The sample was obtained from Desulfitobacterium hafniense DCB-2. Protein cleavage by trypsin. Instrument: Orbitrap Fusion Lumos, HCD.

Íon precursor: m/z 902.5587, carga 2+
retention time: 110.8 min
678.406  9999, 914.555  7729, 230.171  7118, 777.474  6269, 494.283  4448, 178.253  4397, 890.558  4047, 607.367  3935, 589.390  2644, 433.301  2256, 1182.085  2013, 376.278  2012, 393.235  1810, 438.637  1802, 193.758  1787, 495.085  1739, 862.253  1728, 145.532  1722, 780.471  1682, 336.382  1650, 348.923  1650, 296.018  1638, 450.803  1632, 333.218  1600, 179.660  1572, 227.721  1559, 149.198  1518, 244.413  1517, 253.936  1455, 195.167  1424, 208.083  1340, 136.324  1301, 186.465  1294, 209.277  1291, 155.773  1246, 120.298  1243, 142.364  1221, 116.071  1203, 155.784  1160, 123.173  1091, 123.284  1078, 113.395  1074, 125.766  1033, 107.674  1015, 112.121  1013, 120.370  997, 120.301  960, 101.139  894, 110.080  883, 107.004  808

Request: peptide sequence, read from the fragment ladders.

Precursor neutral mass is 1803.103 Da (m/z 902.5587, charge state 2+).

y ladder from the C-terminus, baseline water + proton = 19.018:
y1 376.278: +357.260 = K(+229.16)
y2 433.301: +57.023 = G
y? 589.390: +156.089 = a gap that could be R, or G + V
y? 914.555: +325.165 = a gap that this step does not resolve
From the final y ion to the whole peptide (MH+): 889.56 = a gap that this step does not resolve

We read the b series from the N-terminus, starting from a proton (1.007):
b1 393.235: +392.228 = Y with the terminal +229.16
b2 494.283: +101.048 = T
b3 607.367: +113.084 = L/I
b4 678.406: +71.039 = A
b5 777.474: +99.068 = V
b6 890.558: +113.084 = L/I

What the steps support is [TMT6plex]-YTLAVL<gap 325.165><gap 156.089>GK[TMT6plex]; they leave the rest open. Any L could be I.

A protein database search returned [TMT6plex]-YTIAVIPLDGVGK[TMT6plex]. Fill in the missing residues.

325.165 Da is PLD, whose residues add up to 325.164.
156.089 Da is GV, whose residues add up to 156.090.
Total: 1803.091 Da calculated, 1803.103 Da from the precursor.

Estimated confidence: confident
Ions assigned:
ion	m/z
b4	678.41
y7	914.56
intact tag	230.17
b5	777.47
b2	494.28
b6	890.56
b3	607.37
y4	589.39
y2	433.30
y1	376.28
b1	393.24